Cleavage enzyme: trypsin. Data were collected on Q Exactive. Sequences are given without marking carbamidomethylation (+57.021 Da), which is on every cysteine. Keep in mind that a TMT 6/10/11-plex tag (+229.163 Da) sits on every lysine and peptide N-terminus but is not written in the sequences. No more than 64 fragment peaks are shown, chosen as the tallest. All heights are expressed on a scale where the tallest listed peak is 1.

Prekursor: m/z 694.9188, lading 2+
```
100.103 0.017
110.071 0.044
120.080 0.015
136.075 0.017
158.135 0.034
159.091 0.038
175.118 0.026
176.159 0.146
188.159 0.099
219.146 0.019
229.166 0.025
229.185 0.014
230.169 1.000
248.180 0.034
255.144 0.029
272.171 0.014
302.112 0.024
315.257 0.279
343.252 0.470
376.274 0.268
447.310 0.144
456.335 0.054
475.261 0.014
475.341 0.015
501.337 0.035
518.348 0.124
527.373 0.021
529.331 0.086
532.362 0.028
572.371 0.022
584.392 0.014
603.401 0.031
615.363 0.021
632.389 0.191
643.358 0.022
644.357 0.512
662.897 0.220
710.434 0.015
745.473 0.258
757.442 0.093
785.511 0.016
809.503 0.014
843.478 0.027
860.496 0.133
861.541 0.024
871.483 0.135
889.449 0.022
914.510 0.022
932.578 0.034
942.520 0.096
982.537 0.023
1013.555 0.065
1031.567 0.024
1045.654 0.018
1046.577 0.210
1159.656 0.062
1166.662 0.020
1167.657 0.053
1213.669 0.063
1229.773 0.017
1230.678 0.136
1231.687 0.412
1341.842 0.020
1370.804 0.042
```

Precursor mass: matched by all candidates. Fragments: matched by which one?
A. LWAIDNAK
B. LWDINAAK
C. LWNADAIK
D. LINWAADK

B. Tally of matched b and y ions: 8 for A, 14 for B, 6 for C and 5 for D.

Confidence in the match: 99%
Peak assignments: 159.091 Imm-W, 230.169 tag ion, 302.112 internal-WD, 315.257 a1+, 343.252 b1+, 376.274 y1+, 447.310 y2+, 501.337 a2+, 518.348 y3+, 529.331 b2+, 615.363 y4-NH3+, 632.389 y4+, 644.357 b3+, 745.473 y5+, 757.442 b4+, 843.478 y6-NH3+, 860.496 y6+, 871.483 b5+, 942.520 b6+, 1013.555 b7+, 1046.577 y7+